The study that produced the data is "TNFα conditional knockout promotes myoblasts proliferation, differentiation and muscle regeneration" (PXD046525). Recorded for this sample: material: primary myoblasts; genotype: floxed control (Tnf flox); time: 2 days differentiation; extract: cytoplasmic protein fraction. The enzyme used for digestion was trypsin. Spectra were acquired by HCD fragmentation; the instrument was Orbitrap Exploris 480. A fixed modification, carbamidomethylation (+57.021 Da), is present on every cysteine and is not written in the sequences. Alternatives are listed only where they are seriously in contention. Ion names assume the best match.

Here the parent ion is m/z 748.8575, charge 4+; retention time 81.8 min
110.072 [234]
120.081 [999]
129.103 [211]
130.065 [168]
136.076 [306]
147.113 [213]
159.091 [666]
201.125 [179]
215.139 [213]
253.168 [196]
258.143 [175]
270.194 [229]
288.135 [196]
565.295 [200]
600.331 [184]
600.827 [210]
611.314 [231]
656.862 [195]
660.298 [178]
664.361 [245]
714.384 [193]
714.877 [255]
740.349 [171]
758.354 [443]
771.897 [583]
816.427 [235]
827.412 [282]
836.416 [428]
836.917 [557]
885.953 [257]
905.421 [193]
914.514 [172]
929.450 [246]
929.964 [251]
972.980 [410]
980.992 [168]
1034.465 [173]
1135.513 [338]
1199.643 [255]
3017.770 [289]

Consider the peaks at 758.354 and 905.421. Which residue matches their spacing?
The match is phenylalanine (F): gap 147.067, residue mass 147.068.

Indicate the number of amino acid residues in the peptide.
The peptide has 25 residues.

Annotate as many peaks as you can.
120.081  F immonium
159.091  W immonium
771.897  y14++
836.917  y15++ iso1
758.354  b6
836.416  y15++
1135.513  b9
827.412  y15-H2O++
1199.643  y11
929.450  y16++
664.361  y6
110.072  H immonium
611.314  b5
270.194  b2
147.113  y1
129.103  y1-H2O
565.295  y5
288.135  int(TW)
253.168  b2-NH3
656.862  y12++
714.384  y13++
905.421  b7
600.331  y11++
258.143  y2-H2O
1034.465  b8
914.514  y8
740.349  b6-H2O

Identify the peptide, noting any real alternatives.
LRPEDM[Oxidation]FETWEDDLN[Deamidated]GIHIVAFAEK [95%]

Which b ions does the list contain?
b2, b5, b6, b7, b8 and b9.